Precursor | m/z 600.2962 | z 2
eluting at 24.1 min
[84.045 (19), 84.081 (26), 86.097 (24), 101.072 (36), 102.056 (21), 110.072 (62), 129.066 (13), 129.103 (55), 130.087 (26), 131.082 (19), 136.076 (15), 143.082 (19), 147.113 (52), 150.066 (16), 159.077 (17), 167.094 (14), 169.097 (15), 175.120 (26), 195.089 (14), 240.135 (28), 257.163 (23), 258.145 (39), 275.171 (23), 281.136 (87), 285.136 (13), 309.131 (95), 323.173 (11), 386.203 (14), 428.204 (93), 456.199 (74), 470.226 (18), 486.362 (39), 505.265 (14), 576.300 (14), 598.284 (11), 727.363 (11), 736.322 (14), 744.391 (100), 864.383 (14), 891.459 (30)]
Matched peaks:
y1 +K: 147.113
y2 +Q: 275.171
y4 +TE: 505.265
y5 +A: 576.300
y7 +PA: 744.391
y8 +F: 891.459
b4: 309.131
b5 +F: 456.199
y1-H2O: 129.103
y1-NH3: 130.087
y2-H2O: 257.163
y2-NH3: 258.145
y3-H2O: 386.203
y7-NH3: 727.363
a4: 281.136
a5: 428.204
internal AA: 143.082
internal GH-CO: 167.094
internal PA: 169.097
internal GH: 195.089
internal PAA: 240.135
internal HF: 285.136
internal PAATE: 470.226
internal PAATEQ: 598.284
Imm-E-H2O: 84.045
Imm-K-NH3: 84.081
Imm-Q: 101.072
Imm-E: 102.056
Imm-H: 110.072
Top candidate: GGGHFPAATEQK (almost certain, 99%)
Modifications: none
Molecular formula: C52H78N16O17
Calculated mass: 1198.5731 Da
Intensity explained: 83%
Bonds covered: 6 of 11
From protein: Carboxypeptidase (ctsa-4.2, O76725)
Protein positions: 449-460
Precursor neutral mass: 1198.578 Da
Order not shown by the fragments: G1-H4, P6-A7, T9-E10

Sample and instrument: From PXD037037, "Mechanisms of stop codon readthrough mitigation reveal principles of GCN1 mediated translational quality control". Organisms in this study: Caenorhabditis elegans and Homo sapiens. enzyme=trypsin. Note that the data were acquired on Q Exactive HF with HCD fragmentation.